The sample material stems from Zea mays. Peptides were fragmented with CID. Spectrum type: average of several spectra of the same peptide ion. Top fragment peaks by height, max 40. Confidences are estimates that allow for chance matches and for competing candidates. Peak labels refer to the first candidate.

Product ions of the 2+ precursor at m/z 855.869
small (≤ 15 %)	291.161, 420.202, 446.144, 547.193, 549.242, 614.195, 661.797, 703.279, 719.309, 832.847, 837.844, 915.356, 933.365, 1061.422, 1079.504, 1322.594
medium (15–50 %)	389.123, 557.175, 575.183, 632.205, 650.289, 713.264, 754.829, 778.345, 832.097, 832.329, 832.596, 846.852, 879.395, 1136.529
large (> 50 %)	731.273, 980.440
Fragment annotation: 291.161 is y3 +SGK, 420.202 is y4 +E, 549.242 is y5 +E, 650.289 is y6 +T, 778.345 is y7 +Q, 879.395 is y8 +T, 980.440 is y9 +T, 1079.504 is y10 +V, 1136.529 is y11 +G, 1322.594 is y13 +GE, 661.797 is y13²⁺, 719.309 is y14²⁺ +D, 754.829 is y15²⁺ +A, 389.123 is b4, 446.144 is b5 +G, 575.183 is b6 +E, 632.205 is b7 +G, 731.273 is b8 +V, 933.365 is b10 +TT, 1061.422 is b11 +Q, 557.175 is b6-H2O, 614.195 is b7-H2O, 713.264 is b8-H2O, 915.356 is b10-H2O, 547.193 is a6, 703.279 is a8, 846.852 is p-H2O²⁺
Interpretation: SDADGEGVTTQTEESGK (prob. 99%)
Elemental formula: C66H107N19O34 | Calculated mass: 1709.7228 Da | Bonds covered: 13 of 16 | Residues whose order the peaks leave open: S1-D2, S15-K17